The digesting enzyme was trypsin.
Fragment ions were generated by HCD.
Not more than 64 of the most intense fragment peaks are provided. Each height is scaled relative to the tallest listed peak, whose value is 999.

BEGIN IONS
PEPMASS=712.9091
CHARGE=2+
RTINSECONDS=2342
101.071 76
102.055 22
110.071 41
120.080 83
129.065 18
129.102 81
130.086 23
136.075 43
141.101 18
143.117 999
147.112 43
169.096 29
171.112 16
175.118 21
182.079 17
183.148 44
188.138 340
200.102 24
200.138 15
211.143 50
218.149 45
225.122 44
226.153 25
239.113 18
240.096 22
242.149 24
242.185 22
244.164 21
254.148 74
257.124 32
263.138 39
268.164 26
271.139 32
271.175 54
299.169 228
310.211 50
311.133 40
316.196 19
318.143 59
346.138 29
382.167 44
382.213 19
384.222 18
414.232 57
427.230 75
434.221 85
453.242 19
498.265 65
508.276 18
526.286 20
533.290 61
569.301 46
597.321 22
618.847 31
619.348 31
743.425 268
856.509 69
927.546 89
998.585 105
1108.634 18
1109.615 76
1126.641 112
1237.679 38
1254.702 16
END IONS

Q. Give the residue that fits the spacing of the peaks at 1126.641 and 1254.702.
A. The gap is 128.061, which matches glutamine (Q), residue mass 128.059.

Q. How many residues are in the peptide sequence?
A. Peptide length = 13 residues.

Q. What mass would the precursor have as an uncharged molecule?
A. With 1.00728 as the proton mass, (m/z − 1.00728) × 2 = 1423.804 Da.

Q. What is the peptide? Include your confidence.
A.
#1 [Carbamidomethyl]-LQQAALPIVSEAK [0.90]

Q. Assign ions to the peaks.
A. a1 = 143.12, y7 = 743.43, b2 = 299.17, y11 = 1126.64, y10 = 998.59, y9 = 927.55, y4 = 434.22, y1-18 = 129.10, y11-17 = 1109.62, imm(Q) = 101.07, b3 = 427.23, y8 = 856.51, b4 = 498.27, y5 = 533.29, a2 = 271.18, internal LP = 211.14, internal PIV = 310.21, b5 = 569.30, y2 = 218.15, internal LP-28 = 183.15, y1 = 147.11, y12-17 = 1237.68, internal QQ = 257.12, internal QAA = 271.14, y12-18^2+ 13C = 619.35, y12-18^2+ = 618.85, internal QA = 200.10, y1-17 = 130.09, imm(E) = 102.06, internal PIVSEA = 597.32, internal PIVSE = 526.29, internal QAAL = 384.22, y11-18 = 1108.63, y12 = 1254.70, b1 = 171.11, y2-18 = 200.14